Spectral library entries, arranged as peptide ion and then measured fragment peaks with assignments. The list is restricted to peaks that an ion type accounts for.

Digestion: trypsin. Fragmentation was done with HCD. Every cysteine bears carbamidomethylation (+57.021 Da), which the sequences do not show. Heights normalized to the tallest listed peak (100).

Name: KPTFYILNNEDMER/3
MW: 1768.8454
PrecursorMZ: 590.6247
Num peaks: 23
171.113 11 int. PT-CO
175.119 55 y1
199.109 12 int. PT
200.139 10 int. LN-CO
226.156 19 b2
228.135 15 int. LN
304.163 15 y2
346.177 11 int. PTF
435.203 46 y3
474.273 22 b4
550.229 69 y4
637.336 81 b5
661.263 10 y5-H2O
679.272 33 y5
722.426 12 a6
750.422 100 b6
793.306 47 y6
863.501 20 b7
890.325 48 y7-NH3
907.356 54 y7
977.556 15 b8
1003.420 18 y8-NH3
1020.445 16 y8
Confidence in the match: 0.99

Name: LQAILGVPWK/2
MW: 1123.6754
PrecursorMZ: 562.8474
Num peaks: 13
129.102 50 y1-H2O
130.087 26 y1-NH3
147.113 40 y1
159.092 17 W immonium
225.125 20 b2-NH3
242.151 65 b2
313.189 35 b3
333.192 23 y2
430.247 100 y3
586.340 27 y5
699.422 21 y6
812.503 18 y7
883.539 45 y8
Confidence in the match: 0.99

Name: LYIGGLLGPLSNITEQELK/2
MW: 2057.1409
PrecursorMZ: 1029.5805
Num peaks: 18
228.134 23 int. NI
249.160 37 a2
277.155 36 b2
341.220 20 int. IGGL
391.200 16 int. YIGG
476.287 21 a5
504.281 27 b5
589.371 16 a6
617.371 17 b6
747.385 18 y6
974.519 15 y8
1061.561 19 y9
1271.676 61 y11
1328.699 100 y12
1441.799 38 y13
1611.895 12 y15
1668.946 22 y16
1669.918 17 b16
Confidence in the match: 0.99

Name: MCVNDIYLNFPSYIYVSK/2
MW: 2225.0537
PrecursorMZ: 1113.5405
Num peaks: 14
228.135 15 int. LN
234.146 56 y2
292.079 100 b2
329.149 27 int. VND
348.159 17 int. PSY
391.147 34 b3
489.178 28 int. CVND
496.278 62 y4
609.366 25 y5
620.220 57 b5
624.308 15 int. PSYIY
956.515 70 y8
1103.584 26 y9
1217.616 38 y10
Confidence in the match: 0.99

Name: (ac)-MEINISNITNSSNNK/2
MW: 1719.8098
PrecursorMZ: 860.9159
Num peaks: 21
174.059 80 b1
261.157 14 y2
303.101 100 b2
339.166 17 int. EIN-H2O
357.177 33 int. EIN
375.202 12 y3
388.191 24 a3
416.186 52 b3
462.231 21 y4
512.220 10 b4-H2O
530.224 39 b4
549.262 19 y5
643.312 25 b5
663.308 21 y6
764.351 57 y7
877.432 17 y8
991.481 31 y9
1078.514 86 y10
1191.603 33 y11
1288.628 15 y12-NH3
1305.632 39 y12
Confidence in the match: 0.99